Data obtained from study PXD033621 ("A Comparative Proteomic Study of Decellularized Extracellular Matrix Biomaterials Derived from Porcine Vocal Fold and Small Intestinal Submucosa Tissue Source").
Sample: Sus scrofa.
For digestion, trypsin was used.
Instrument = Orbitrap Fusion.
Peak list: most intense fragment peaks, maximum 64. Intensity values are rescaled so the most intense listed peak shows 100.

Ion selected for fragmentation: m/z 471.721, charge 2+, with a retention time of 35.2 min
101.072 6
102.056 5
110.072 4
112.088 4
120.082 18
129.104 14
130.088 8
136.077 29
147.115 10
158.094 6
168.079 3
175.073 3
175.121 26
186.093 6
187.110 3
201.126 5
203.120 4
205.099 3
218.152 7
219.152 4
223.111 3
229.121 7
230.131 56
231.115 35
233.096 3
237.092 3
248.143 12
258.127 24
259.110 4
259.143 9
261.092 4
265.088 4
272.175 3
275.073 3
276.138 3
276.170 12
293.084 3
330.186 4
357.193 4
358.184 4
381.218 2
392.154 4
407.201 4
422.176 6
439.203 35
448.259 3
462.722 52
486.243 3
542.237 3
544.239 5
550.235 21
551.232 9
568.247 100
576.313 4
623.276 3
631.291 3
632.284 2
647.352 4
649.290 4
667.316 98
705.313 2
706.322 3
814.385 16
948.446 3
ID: QFVEM(diox)TR
Confidence: probable, 90%
Not ruled out: -
Modified residues: dioxidation on M5 | Share of listed intensity explained: 65% | Bond coverage: 6 of 6 | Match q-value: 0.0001 | Measured neutral mass: 941.427 Da
Identified fragments:
m/z 101.07: a(1)
m/z 102.06: imm E
m/z 112.09: imm R-NH3
m/z 120.08: imm F
m/z 158.09: y(1)-NH3
m/z 175.12: y(1)
m/z 201.13: internal-VE-CO
m/z 229.12: internal-VE
m/z 237.09: internal-M(diox)T-CO
m/z 248.14: a(2)
m/z 258.13: b(2)-H2O
m/z 259.11: b(2)-NH3
m/z 259.14: y(2)-NH3
m/z 265.09: internal-M(diox)T
m/z 275.07: internal-EM(diox)-H2O
m/z 276.14: b(2)
m/z 276.17: y(2)
m/z 293.08: internal-EM(diox)
m/z 357.19: b(3)-H2O
m/z 358.18: b(3)-NH3
m/z 392.15: internal-VEM(diox)
m/z 422.18: y(3)-NH3
m/z 439.20: y(3)
m/z 462.72: precursor-H2O++
m/z 486.24: b(4)-H2O
m/z 550.24: y(4)-H2O
m/z 568.25: y(4)
m/z 667.32: y(5)
m/z 814.39: y(6)